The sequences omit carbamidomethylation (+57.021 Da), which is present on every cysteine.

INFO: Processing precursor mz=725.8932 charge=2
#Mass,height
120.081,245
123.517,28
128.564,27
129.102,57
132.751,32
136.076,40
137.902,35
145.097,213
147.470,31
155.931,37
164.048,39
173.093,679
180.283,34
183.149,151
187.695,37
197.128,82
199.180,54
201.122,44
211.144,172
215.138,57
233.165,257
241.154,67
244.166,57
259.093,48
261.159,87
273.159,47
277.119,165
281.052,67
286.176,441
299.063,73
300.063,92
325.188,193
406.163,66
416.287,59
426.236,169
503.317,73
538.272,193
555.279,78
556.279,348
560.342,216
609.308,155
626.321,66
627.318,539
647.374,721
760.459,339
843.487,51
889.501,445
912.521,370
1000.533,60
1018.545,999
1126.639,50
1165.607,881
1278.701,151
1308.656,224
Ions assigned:
- 416.287: y4
- 503.317: y5 +S
- 560.342: y6 +G
- 647.374: y7 +S
- 760.459: y8 +I
- 889.501: y9 +E
- 1018.545: y10 +E
- 1165.607: y11 +F
- 1278.701: y12 +L
- 173.093: b2 +TA
- 286.176: b3 +L
- 129.102: y1-H2O
- 1000.533: y10-H2O
- 145.097: a2
- 201.122: int(IS)
- 233.165: int(LF-CO)
- 259.093: int(EE)
- 261.159: int(LF)
- 277.119: int(FE)
- 406.163: int(FEE)
- 120.081: immonium F
Interpretation: TALFEEISGSGVLK
Estimated probability: 99%
Elemental formula: C65H107N15O22
Calculated mass: 1449.7715 Da
Precursor mass error: +0.2 ppm
Cleavages seen: 9 of 13
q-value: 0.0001
Neutral mass: 1449.772 Da
Residues whose order the peaks leave open: T1-A2, G11-K14

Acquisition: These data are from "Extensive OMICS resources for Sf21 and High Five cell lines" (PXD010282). Species listed for the study: Spodoptera frugiperda and Trichoplusia ni. The sample: strain: High Five; material: cells; extract: tryptic peptides, high pH reversed-phase prefractionated; method: MaxQuant Andromeda peak list, HCD FTMS. Proteolysis: trypsin. Charge deconvolution was applied to those fragments whose charge was readable.